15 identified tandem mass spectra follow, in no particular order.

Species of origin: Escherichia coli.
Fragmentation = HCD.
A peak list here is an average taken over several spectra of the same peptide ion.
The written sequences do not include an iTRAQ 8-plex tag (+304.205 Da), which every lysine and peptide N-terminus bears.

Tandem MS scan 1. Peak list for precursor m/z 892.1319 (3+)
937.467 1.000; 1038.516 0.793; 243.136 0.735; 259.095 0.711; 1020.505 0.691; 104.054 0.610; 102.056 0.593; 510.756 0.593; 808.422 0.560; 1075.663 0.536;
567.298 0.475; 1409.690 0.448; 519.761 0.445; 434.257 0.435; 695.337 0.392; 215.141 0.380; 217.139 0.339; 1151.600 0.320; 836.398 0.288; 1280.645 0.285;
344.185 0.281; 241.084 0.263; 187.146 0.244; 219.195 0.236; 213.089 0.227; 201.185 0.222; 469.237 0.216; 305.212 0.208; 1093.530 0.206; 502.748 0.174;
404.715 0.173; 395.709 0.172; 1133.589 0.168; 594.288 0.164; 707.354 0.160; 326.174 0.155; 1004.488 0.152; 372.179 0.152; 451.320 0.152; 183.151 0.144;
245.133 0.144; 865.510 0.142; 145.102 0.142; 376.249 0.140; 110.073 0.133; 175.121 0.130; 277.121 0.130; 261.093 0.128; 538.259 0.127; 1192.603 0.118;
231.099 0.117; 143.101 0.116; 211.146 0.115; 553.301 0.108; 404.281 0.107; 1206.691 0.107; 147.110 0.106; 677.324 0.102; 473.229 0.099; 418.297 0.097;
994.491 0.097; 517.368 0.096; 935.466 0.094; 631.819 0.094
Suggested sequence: ASEDEVSAVFEMPLAQALHLGR - highly likely
Annotation: M immonium 104.054; E immonium 102.056; y10+ 1075.663; b5+ 836.398; tag ion 305.212; b8+ 1093.530; b4+ 707.354; b7-H2O+ 1004.488; y8+ 865.510; b1+ 376.249; H immonium 110.073; y1+ 175.121; b9+ 1192.603; y11+ 1206.691; b6+ 935.466

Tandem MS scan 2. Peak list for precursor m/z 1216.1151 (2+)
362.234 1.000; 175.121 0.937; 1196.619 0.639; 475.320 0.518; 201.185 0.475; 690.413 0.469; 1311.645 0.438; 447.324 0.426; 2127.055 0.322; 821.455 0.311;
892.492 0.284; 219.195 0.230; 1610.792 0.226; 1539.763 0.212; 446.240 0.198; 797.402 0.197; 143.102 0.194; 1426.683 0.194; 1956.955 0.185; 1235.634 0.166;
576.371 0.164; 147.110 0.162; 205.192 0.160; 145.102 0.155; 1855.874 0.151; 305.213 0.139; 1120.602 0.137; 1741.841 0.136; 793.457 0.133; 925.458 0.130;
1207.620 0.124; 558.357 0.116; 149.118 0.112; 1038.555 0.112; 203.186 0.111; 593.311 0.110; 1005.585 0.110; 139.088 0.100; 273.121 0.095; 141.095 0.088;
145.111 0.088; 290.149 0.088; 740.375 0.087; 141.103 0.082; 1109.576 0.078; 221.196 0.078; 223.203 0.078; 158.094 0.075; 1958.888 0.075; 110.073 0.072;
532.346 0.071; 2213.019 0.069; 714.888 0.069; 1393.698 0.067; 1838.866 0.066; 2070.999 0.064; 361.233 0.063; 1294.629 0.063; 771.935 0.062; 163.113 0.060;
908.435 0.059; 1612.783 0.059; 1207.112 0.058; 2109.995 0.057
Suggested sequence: GLTNMALDDSALQGFFGVDR - almost certain
Annotation: b1+ 362.234; y1+ 175.121; y11+ 1196.619; b2+ 475.320; b4+ 690.413; y12+ 1311.645; a2+ 447.324; b5+ 821.455; b6+ 892.492; y15+ 1610.792; y14+ 1539.763; y4+ 446.240; y7+ 797.402; y13+ 1426.683; y18+ 1956.955; b9+ 1235.634; b3+ 576.371; y17+ 1855.874; tag ion 305.213; b8+ 1120.602; y16+ 1741.841; a5+ 793.457; y8+ 925.458; precursor-NH3++ 1207.620; b3-H2O+ 558.357; y9+ 1038.555; y5+ 593.311; b7+ 1005.585; y2-NH3+ 273.121; y2+ 290.149; y6+ 740.375; y10+ 1109.576; y1-NH3+ 158.094; b11+ 1393.698; y17-NH3+ 1838.866; y12-NH3+ 1294.629; y8-NH3+ 908.435; precursor-H2O++ 1207.112

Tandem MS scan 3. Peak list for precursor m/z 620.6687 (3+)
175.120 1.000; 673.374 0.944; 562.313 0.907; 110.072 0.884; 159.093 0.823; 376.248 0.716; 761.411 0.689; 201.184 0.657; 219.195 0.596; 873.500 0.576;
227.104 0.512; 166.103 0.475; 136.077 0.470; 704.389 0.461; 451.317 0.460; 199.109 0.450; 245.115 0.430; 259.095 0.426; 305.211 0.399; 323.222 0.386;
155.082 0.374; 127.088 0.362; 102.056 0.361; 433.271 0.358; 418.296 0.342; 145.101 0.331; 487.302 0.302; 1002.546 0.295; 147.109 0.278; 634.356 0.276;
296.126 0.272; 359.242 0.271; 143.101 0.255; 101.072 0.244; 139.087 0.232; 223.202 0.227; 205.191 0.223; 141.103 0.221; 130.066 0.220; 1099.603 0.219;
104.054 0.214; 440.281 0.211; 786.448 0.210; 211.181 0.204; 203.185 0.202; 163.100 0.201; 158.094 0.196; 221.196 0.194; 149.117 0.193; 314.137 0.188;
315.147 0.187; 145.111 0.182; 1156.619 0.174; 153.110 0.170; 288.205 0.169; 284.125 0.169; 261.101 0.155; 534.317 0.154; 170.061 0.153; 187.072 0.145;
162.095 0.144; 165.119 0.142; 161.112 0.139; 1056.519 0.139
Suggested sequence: AGEAAGPESIWQAIR - almost certain
Annotation: y1+ 175.120; y5+ 673.374; b3+ 562.313; W immonium 159.093; b1+ 376.248; b6+ 761.411; y7+ 873.500; b5+ 704.389; tag ion 305.211; E immonium 102.056; b2+ 433.271; y4+ 487.302; y8+ 1002.546; int. PES-H2O 296.126; y3+ 359.242; Q immonium 101.072; y9+ 1099.603; y6+ 786.448; y1-NH3+ 158.094; int. PES 314.137; y10+ 1156.619; y2+ 288.205; int. GPE 284.125; a3+ 534.317; b9-H2O+ 1056.519

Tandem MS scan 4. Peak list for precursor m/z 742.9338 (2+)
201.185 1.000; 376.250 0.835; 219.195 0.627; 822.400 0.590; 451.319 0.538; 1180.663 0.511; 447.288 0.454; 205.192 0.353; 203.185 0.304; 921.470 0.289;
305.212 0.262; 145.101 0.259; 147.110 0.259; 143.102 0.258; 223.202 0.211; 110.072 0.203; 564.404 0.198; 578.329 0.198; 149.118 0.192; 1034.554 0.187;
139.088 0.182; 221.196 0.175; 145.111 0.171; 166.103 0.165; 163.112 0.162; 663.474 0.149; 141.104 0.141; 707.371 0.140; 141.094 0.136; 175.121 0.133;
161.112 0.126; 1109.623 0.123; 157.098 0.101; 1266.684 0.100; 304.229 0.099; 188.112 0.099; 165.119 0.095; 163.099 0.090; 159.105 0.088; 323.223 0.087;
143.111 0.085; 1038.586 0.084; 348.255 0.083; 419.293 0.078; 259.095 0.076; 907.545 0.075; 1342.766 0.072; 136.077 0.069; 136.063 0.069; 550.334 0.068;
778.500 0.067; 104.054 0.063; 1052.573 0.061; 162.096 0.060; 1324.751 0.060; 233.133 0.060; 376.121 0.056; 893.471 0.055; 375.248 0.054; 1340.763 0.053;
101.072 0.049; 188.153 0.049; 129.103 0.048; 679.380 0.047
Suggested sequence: AAMEDVLK - almost certain
Annotation: b1+ 376.250; b5+ 822.400; y1+ 451.319; b2+ 447.288; b6+ 921.470; tag ion 305.212; y2+ 564.404; b3+ 578.329; b7+ 1034.554; y3+ 663.474; b4+ 707.371; y7+ 1109.623; y6+ 1038.586; a1+ 348.255; a2+ 419.293; y5+ 907.545; a3+ 550.334; y4+ 778.500; M immonium 104.054; int. MED 376.121; a6+ 893.471; a4+ 679.380

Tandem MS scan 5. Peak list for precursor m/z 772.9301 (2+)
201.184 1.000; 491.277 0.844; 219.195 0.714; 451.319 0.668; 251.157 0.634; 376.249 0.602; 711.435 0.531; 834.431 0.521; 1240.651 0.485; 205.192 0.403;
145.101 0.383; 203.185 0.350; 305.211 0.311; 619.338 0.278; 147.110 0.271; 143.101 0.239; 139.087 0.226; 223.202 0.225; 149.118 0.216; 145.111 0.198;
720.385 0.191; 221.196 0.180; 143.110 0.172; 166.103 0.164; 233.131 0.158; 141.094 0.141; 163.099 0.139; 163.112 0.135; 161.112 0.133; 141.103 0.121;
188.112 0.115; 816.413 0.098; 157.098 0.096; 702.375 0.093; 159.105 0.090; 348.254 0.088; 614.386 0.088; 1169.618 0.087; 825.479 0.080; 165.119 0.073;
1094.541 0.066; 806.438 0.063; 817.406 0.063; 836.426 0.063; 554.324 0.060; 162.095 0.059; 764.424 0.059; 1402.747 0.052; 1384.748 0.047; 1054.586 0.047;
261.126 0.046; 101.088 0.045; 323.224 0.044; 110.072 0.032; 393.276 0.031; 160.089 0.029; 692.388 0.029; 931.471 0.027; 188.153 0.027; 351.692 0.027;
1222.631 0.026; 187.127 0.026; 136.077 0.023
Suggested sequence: ADQTNPYK - almost certain
Annotation: b2+ 491.277; y1+ 451.319; b1+ 376.249; y3+ 711.435; b5+ 834.431; tag ion 305.211; b3+ 619.338; b4+ 720.385; b5-H2O+ 816.413; b4-H2O+ 702.375; a1+ 348.254; y2+ 614.386; y7+ 1169.618; y4+ 825.479; b7+ 1094.541; a5+ 806.438; b5-NH3+ 817.406; precursor-NH3++ 764.424; y6+ 1054.586; a4+ 692.388; b6+ 931.471; Y immonium 136.077

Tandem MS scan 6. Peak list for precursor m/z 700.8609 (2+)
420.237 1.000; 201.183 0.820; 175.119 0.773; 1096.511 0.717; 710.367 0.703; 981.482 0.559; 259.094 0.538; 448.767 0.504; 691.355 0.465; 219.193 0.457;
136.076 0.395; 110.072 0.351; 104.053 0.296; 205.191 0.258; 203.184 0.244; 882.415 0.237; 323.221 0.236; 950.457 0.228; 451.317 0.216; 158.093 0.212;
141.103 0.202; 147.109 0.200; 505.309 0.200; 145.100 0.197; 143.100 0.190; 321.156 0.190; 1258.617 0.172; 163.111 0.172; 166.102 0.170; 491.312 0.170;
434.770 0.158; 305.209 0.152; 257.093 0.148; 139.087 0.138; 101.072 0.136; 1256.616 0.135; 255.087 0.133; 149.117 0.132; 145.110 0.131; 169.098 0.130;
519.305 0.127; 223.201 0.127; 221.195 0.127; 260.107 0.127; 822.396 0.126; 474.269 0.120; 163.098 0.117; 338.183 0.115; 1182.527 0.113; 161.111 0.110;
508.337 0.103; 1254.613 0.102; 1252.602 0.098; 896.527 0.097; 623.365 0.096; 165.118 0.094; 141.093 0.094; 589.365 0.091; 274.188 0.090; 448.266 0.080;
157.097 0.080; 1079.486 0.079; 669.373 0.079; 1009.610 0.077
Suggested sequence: DVGDMQLYR - almost certain
Annotation: b1+ 420.237; y1+ 175.119; y5+ 710.367; y8+ 981.482; b4+ 691.355; Y immonium 136.076; M immonium 104.053; y7+ 882.415; b6+ 950.457; y1-NH3+ 158.093; y2-NH3+ 321.156; a2+ 491.312; tag ion 305.209; Q immonium 101.072; b2+ 519.305; b5+ 822.396; y2+ 338.183

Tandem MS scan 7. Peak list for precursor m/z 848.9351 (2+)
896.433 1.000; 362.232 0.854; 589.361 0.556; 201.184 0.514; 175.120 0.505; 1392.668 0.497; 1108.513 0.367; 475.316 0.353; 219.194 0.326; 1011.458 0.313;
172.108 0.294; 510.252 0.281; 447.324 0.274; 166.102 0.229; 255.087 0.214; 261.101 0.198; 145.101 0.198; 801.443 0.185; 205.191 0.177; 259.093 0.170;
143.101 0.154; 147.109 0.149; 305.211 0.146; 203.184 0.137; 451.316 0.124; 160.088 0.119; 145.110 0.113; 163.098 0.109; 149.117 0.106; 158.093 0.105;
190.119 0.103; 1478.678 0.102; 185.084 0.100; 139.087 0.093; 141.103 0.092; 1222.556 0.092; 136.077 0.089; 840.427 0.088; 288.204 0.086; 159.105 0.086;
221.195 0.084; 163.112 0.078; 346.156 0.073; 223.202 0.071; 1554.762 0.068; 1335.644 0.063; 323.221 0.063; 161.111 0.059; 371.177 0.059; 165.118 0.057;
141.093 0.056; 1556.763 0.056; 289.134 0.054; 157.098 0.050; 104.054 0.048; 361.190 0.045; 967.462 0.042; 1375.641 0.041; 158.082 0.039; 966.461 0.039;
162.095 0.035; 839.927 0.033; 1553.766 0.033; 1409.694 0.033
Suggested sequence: GINPN(+0.98)GSIEFGMR - almost certain
Annotation: y8+ 896.433; b1+ 362.232; b3+ 589.361; y1+ 175.120; y10+ 1108.513; b2+ 475.316; y9+ 1011.458; y4+ 510.252; a2+ 447.324; b5+ 801.443; tag ion 305.211; y1-NH3+ 158.093; y11+ 1222.556; precursor-NH3++ 840.427; y3-NH3+ 346.156; y12+ 1335.644; y2-NH3+ 289.134; M immonium 104.054; precursor-H2O++ 839.927

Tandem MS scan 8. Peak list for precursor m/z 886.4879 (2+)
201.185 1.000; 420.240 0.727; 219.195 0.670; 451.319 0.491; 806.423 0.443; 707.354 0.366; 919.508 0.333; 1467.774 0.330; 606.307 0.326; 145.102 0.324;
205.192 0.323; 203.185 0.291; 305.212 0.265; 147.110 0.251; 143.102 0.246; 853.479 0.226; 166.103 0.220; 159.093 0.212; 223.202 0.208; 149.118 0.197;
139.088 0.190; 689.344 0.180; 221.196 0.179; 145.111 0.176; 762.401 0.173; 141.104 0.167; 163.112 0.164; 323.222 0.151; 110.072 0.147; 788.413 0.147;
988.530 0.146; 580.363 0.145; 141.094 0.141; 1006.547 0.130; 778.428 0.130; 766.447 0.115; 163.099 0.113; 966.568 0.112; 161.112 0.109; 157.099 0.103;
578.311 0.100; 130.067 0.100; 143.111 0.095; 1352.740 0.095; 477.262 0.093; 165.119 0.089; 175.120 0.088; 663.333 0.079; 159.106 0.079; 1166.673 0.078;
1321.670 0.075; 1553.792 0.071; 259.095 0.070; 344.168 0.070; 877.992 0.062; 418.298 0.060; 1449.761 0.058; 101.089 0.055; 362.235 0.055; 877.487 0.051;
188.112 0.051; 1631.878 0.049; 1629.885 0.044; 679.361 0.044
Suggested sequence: DGETVISWEK - almost certain
Annotation: b1+ 420.240; y1+ 451.319; b5+ 806.423; b4+ 707.354; b6+ 919.508; b3+ 606.307; tag ion 305.212; y4+ 853.479; W immonium 159.093; b4-H2O+ 689.344; b5-H2O+ 788.413; b7-H2O+ 988.530; y2+ 580.363; b7+ 1006.547; a5+ 778.428; y3+ 766.447; y5+ 966.568; a3+ 578.311; y9+ 1352.740; b2+ 477.262; y7+ 1166.673; b9+ 1321.670; precursor-NH3++ 877.992; precursor-H2O++ 877.487; a4+ 679.361

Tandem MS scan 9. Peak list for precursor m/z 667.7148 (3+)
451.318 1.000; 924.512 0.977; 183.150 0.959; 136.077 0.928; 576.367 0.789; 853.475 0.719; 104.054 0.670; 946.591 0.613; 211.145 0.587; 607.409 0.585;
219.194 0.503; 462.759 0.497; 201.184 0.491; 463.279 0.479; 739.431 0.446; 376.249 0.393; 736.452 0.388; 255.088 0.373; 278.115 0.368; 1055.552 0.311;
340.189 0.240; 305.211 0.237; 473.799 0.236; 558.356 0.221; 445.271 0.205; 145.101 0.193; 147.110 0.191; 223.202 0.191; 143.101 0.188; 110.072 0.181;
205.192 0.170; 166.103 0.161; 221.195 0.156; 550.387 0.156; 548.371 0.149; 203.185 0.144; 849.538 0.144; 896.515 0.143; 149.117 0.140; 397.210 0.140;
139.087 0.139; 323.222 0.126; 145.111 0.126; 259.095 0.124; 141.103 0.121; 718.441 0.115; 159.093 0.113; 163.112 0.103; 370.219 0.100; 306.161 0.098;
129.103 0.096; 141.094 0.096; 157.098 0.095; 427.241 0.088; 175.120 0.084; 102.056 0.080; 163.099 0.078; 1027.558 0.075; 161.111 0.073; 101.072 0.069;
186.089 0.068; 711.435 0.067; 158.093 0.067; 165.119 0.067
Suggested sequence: ASIYNAMPLEGVK - almost certain
Annotation: y1+ 451.318; b6+ 924.512; int. PL-CO 183.150; Y immonium 136.077; b3+ 576.367; b5+ 853.475; M immonium 104.054; y6+ 946.591; int. PL 211.145; y3+ 607.409; b2+ 463.279; b4+ 739.431; b1+ 376.249; y4+ 736.452; int. YN 278.115; b7+ 1055.552; int. PLE 340.189; tag ion 305.211; y6++ 473.799; b3-H2O+ 558.356; b2-H2O+ 445.271; y2+ 550.387; a3+ 548.371; y5+ 849.538; a6+ 896.515; int. PLEG 397.210; y4-H2O+ 718.441; int. GV-CO 129.103; int. GV 157.098; E immonium 102.056; a7+ 1027.558; int. NA 186.089; a4+ 711.435; int. NA-CO 158.093

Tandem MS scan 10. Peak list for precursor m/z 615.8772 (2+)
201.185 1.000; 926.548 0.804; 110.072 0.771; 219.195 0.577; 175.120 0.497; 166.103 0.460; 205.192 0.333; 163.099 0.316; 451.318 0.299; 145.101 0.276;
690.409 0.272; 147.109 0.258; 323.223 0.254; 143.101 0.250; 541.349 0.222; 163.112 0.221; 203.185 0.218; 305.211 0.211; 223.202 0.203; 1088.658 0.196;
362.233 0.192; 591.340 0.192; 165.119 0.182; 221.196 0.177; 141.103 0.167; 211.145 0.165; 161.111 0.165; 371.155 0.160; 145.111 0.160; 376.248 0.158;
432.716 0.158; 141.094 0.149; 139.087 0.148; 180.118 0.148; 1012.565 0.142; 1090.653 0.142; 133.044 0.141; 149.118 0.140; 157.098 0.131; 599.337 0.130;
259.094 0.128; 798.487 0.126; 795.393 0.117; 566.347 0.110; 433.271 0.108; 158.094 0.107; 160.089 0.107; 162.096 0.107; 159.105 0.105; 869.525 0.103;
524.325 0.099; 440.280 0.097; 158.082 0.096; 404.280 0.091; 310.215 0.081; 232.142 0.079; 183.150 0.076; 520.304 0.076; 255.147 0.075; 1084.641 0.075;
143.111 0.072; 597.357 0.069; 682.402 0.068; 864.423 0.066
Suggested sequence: GASAVPLVGR - almost certain
Annotation: y1+ 175.120; b5+ 690.409; y5+ 541.349; tag ion 305.211; b1+ 362.233; b4+ 591.340; y8+ 798.487; b2+ 433.271; y1-NH3+ 158.094; y9+ 869.525; y5-NH3+ 524.325; y2+ 232.142; b3+ 520.304

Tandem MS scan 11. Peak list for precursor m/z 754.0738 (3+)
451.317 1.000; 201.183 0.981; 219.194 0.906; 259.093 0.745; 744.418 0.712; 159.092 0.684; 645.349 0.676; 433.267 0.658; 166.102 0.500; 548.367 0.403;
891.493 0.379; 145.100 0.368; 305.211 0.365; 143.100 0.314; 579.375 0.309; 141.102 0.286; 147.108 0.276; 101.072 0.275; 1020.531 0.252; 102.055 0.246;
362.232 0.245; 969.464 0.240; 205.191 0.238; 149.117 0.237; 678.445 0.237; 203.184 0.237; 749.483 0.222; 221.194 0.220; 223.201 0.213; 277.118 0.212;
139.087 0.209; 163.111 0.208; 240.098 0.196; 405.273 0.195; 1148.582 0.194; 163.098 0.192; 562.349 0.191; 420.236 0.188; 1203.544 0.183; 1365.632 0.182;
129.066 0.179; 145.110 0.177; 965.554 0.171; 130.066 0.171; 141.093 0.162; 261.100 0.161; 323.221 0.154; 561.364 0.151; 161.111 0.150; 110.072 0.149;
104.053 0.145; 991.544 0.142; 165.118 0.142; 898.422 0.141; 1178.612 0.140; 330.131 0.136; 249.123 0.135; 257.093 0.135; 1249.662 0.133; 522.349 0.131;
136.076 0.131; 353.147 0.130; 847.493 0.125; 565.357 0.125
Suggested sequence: GAPDVFEQFN(+0.98)TAVQK - almost certain
Annotation: y1+ 451.317; b5+ 744.418; b4+ 645.349; b2+ 433.267; b6+ 891.493; tag ion 305.211; y2+ 579.375; Q immonium 101.072; b7+ 1020.531; E immonium 102.055; b1+ 362.232; y3+ 678.445; y4+ 749.483; a2+ 405.273; b8+ 1148.582; y2-NH3+ 562.349; y6+ 965.554; y2-H2O+ 561.364

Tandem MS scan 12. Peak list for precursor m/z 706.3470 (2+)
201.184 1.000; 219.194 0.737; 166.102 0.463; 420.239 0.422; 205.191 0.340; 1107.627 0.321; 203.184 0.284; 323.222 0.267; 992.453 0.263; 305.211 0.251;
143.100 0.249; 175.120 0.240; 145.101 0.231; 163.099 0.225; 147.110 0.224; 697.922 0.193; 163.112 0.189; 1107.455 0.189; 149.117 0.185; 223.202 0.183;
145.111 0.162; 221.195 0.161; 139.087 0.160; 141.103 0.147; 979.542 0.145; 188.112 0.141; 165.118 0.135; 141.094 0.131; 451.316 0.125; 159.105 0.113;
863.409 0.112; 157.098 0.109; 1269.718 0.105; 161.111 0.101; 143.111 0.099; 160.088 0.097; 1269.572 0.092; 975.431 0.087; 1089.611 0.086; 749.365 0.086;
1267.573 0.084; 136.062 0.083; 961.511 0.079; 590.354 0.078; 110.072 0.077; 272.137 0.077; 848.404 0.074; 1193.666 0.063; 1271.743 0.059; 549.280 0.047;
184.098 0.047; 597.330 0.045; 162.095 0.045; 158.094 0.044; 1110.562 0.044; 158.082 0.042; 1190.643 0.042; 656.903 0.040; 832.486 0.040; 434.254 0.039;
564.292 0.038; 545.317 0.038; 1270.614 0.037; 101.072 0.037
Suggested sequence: DENGQFQNR - highly likely
Annotation: b1+ 420.239; y8+ 992.453; tag ion 305.211; y1+ 175.120; y7+ 863.409; y8-NH3+ 975.431; y6+ 749.365; y2-NH3+ 272.137; b5+ 848.404; b2+ 549.280; y1-NH3+ 158.094; y4+ 564.292; Q immonium 101.072

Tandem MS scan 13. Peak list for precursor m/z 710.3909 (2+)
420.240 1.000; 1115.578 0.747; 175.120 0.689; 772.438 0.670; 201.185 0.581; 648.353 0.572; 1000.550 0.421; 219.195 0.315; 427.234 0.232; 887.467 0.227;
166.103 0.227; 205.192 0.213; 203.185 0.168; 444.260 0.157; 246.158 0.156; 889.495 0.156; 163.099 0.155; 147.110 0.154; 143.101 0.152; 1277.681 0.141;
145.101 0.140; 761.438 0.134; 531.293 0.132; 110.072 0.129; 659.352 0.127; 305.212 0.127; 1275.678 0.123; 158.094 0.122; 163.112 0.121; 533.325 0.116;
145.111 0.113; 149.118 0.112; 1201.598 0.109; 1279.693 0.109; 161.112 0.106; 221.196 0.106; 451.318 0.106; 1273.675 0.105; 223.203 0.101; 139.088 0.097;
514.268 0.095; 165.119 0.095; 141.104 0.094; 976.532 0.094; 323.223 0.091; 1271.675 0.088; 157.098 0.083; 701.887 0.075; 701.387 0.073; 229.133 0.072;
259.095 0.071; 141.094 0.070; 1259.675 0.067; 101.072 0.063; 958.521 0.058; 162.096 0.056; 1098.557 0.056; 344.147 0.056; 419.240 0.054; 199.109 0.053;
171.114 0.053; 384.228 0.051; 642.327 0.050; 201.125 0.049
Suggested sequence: DIDIQSPTAR - almost certain
Annotation: b1+ 420.240; y1+ 175.120; y7+ 772.438; b3+ 648.353; y9+ 1000.550; y4-NH3+ 427.234; y8+ 887.467; y4+ 444.260; y2+ 246.158; b5+ 889.495; b4+ 761.438; y5+ 531.293; y6+ 659.352; tag ion 305.212; y1-NH3+ 158.094; b2+ 533.325; y5-NH3+ 514.268; b6+ 976.532; precursor-NH3++ 701.887; precursor-H2O++ 701.387; y2-NH3+ 229.133; Q immonium 101.072; b6-H2O+ 958.521; int. PT 199.109; int. PT-CO 171.114; y6-NH3+ 642.327

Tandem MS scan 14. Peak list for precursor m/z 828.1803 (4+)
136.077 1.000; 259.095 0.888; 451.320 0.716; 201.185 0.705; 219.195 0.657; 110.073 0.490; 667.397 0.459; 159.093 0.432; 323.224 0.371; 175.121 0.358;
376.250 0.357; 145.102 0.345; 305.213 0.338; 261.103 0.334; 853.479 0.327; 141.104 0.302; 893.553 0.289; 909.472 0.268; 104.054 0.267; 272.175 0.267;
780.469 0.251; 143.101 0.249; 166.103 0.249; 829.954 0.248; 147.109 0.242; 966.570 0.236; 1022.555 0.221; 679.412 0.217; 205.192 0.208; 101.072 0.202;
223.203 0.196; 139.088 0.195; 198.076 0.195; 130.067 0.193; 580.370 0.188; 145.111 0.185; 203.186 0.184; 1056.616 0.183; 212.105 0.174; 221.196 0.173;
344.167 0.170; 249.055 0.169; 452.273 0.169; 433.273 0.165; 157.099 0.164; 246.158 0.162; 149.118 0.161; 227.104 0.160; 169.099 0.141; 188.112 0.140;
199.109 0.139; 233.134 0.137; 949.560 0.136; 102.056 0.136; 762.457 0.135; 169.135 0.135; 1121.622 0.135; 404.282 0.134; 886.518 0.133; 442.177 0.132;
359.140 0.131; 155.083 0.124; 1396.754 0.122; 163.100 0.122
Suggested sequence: FLNTLYTM(+15.99)GPSPEPNM(+15.99)TILWSEK - highly likely
Annotation: Y immonium 136.077; y1+ 451.320; y3+ 667.397; W immonium 159.093; tag ion 305.213; y4+ 853.479; b5+ 893.553; M immonium 104.054; b4+ 780.469; y5+ 966.570; b3+ 679.412; y2+ 580.370; b6+ 1056.616; y5-NH3+ 949.560; E immonium 102.056; b4-H2O+ 762.457; int. PNM(+15.99) 359.140

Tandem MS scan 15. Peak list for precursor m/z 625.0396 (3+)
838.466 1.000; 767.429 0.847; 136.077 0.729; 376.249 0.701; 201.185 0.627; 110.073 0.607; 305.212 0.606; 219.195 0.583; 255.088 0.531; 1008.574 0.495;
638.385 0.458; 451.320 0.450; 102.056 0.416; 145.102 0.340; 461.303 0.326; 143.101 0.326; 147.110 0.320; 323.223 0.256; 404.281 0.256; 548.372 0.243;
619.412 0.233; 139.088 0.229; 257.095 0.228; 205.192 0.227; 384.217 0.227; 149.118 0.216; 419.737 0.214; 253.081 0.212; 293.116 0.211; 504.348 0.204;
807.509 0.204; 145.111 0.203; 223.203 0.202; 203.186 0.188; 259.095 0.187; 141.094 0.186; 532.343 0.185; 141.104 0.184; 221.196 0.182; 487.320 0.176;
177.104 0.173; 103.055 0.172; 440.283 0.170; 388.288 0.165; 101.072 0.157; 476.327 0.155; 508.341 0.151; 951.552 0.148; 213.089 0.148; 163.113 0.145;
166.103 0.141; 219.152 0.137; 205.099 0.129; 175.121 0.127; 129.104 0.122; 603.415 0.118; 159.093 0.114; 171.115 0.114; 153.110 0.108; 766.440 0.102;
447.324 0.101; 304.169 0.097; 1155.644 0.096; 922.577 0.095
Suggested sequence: AVYEAIGFVAKP - almost certain
Annotation: b5+ 838.466; b4+ 767.429; Y immonium 136.077; b1+ 376.249; tag ion 305.212; b7+ 1008.574; b3+ 638.385; E immonium 102.056; y2+ 548.372; y3+ 619.412; b6+ 951.552; int. VAK 603.415; a2+ 447.324; int. GFV 304.169; b8+ 1155.644; y6+ 922.577